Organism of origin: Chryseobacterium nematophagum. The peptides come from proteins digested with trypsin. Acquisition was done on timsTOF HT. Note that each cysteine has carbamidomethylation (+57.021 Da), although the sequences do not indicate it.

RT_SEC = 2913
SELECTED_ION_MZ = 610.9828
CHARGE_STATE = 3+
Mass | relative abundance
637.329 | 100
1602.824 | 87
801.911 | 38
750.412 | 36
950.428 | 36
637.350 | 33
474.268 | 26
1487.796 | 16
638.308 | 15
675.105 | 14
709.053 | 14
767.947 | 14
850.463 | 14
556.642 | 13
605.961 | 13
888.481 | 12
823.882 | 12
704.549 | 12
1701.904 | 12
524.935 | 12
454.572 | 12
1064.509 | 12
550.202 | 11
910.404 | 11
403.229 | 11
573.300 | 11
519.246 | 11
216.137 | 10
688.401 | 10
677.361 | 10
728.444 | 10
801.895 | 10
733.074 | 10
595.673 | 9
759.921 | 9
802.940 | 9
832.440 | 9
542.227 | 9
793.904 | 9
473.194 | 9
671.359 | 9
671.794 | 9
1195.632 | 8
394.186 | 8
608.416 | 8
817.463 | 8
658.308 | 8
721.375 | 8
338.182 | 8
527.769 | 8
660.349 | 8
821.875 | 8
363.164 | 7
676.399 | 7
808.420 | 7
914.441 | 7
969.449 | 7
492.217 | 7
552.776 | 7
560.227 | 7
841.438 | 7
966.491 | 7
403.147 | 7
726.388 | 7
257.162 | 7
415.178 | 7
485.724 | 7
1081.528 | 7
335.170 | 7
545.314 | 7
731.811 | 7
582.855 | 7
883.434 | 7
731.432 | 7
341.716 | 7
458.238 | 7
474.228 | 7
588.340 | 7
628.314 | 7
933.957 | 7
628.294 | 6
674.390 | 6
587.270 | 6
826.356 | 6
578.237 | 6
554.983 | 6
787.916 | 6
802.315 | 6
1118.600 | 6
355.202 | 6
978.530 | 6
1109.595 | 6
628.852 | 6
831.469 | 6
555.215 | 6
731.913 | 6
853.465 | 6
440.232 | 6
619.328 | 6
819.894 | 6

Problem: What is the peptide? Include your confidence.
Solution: Q[Deamidated]VDFSKFDLIYAGAQK
Reliability: 98%

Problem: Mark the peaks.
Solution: 403.23 is y4; 474.27 is y5; 637.33 is y6; 750.41 is y7; 978.53 is y9; 1487.80 is y13; 1602.82 is y14; 801.91 is y14++; 1701.90 is y15; 578.24 is b5; 1081.53 is b9; 257.16 is y2-H2O; 473.19 is b4-H2O; 560.23 is b5-H2O; 950.43 is b8-H2O; 1064.51 is b9-NH3

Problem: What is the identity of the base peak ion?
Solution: m/z 637.329 is due to y6, that is, the last 6 residues (YAGAQK), charge 1+.

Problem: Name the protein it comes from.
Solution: Phosphoserine aminotransferase (serC, A0A3M7LCU4), residues 178 to 193.

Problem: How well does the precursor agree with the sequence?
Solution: The m/z calculates to 610.9806, so the error is +3.6 ppm.